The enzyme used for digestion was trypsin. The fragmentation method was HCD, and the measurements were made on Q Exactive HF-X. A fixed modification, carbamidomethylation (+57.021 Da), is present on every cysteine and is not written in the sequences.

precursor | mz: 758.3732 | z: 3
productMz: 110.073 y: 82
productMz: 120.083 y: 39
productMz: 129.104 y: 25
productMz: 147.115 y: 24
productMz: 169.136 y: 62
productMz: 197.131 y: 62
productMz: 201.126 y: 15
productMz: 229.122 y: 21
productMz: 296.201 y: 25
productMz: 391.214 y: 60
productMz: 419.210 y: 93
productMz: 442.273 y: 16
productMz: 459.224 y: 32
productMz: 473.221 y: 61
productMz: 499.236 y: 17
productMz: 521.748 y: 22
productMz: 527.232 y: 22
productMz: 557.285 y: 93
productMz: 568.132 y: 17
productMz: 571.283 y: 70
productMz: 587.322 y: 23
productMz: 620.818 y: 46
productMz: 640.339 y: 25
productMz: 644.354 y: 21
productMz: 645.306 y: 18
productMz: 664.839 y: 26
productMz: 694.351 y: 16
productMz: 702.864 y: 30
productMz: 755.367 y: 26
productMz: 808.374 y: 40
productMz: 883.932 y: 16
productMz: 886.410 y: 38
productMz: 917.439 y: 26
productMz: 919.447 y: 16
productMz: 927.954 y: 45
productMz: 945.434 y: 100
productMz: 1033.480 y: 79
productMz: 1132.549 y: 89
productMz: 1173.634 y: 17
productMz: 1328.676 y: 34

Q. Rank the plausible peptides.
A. [-17.0265]-QGIHPEYHPVVFMDSTTGFK, 0.99

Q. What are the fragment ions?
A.
945.434	b8
419.210	b4
1132.549	y10
110.073	immonium H
1033.480	y9
571.283	b10^2+
169.136	PV-CO internal
197.131	PV internal
473.221	b8^2+
391.214	a4
620.818	b11^2+
927.954	y16^2+
808.374	b7
120.083	immonium F
886.410	y8
1328.676	y12
917.439	a8
755.367	y7
664.839	y12^2+
296.201	PVV internal
640.339	y6
129.104	y1-H2O
147.115	y1
527.232	HPEY internal
521.748	b9^2+
645.306	b6
499.236	b5-NH3
694.351	b12^2+
919.447	y16-NH3^2+

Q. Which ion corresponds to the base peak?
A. At m/z 945.434 the ion is b8, which denotes the first 8 residues (QGIHPEYH), charge 1+.

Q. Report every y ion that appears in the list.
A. y1, y6, y7, y8, y9, y10, y12 and y16.

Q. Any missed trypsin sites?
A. Missed cleavages: none.